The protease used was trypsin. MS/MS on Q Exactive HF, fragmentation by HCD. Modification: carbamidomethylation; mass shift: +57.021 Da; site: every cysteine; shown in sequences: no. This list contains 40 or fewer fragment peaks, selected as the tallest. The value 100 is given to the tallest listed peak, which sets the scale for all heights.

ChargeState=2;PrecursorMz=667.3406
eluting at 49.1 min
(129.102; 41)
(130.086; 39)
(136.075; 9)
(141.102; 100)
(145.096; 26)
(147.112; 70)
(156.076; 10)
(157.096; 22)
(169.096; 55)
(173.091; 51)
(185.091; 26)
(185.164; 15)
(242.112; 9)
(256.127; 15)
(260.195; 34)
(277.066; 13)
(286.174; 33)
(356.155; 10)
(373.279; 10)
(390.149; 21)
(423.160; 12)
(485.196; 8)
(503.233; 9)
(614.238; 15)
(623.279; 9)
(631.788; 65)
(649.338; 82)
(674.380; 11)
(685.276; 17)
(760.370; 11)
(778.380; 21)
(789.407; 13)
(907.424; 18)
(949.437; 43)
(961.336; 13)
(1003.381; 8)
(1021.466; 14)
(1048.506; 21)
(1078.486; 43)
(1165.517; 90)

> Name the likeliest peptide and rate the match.
* TALVCDNGSGLVK (confidence 0.99)

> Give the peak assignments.
147.112 y1, 173.091 b2, 949.437 y9, 129.102 y1-H2O, 130.086 y1-NH3, 286.174 b3, 145.096 a2, 1048.506 y10, 789.407 y8, 674.380 y7

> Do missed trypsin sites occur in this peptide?
It has none.

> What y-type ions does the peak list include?
y1, y7, y8, y9 and y10.

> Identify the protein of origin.
Actin, alpha skeletal muscle (Acta1, P68134), residues 8 to 20; it is shared, with other genes numbering 1.

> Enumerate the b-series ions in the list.
b2 and b3.